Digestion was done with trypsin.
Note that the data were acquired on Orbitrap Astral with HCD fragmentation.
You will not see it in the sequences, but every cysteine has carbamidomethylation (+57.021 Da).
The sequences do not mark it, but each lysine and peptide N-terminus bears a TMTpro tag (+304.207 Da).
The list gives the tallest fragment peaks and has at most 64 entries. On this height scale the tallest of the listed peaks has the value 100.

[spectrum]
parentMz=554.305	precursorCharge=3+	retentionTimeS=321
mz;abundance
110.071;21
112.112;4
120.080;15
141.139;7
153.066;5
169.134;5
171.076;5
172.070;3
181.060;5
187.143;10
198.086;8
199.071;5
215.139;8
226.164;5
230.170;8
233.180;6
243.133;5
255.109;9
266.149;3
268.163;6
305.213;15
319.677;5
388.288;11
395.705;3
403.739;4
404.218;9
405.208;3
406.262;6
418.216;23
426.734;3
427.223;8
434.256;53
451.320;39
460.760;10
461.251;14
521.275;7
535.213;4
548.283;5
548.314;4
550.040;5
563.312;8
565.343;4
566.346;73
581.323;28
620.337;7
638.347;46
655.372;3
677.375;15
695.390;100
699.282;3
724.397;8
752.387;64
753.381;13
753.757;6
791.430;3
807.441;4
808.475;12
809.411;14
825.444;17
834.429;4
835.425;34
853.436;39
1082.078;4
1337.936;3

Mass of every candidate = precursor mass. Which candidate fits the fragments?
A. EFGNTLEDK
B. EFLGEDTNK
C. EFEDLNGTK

Option A: EFGNTLEDK.

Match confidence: firm
Fragment assignments: 120.080 (Imm-F); 172.070 (internal-GN); 187.143 (internal-TL-CO); 215.139 (internal-TL); 226.164 (y1++); 243.133 (internal-LE); 305.213 (cleaved tag); 406.262 (a1); 434.256 (b1); 451.320 (y1); 563.312 (b2-H2O); 566.346 (y2); 581.323 (b2); 620.337 (b3-H2O); 638.347 (b3); 677.375 (y3-H2O); 695.390 (y3); 724.397 (a4); 752.387 (b4); 808.475 (y4); 825.444 (a5); 835.425 (b5-H2O); 853.436 (b5)